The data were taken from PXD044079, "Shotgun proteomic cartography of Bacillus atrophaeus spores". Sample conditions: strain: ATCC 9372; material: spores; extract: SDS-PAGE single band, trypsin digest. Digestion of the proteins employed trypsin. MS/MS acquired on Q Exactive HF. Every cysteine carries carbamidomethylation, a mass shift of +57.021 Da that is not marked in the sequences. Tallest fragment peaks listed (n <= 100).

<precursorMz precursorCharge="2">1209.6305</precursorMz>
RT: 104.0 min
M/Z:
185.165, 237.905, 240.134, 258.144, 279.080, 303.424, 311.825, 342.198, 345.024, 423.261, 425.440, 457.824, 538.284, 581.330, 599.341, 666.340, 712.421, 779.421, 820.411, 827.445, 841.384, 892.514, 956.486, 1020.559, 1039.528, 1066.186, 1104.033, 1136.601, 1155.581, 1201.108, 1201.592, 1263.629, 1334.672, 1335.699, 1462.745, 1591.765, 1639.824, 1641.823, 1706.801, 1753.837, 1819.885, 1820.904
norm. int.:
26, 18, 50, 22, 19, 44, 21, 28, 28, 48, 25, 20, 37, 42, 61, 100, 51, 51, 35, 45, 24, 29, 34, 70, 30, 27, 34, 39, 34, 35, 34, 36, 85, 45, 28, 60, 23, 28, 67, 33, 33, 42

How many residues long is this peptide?
Peptide length = 20 residues.

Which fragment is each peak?
y3 423.261; y4 538.284; y5 666.340; y6 779.421; y7 892.514; y8 1020.559; y10 1263.629; y11 1334.672; y12 1462.745; y13 1591.765; y14 1706.801; y15 1819.885; b3 342.198; b5 599.341; b6 712.421; b7 827.445; b8 956.486; b10 1155.581; b14 1639.824; b14²⁺ 820.411; b5-H2O 581.330; a2 185.165; p-NH3²⁺ 1201.108; int EK-H2O 240.134; int EK 258.144; y15 iso1 1820.904

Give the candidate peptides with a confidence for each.
VIEKELDEQAQDQLIQDYLK (fairly confident)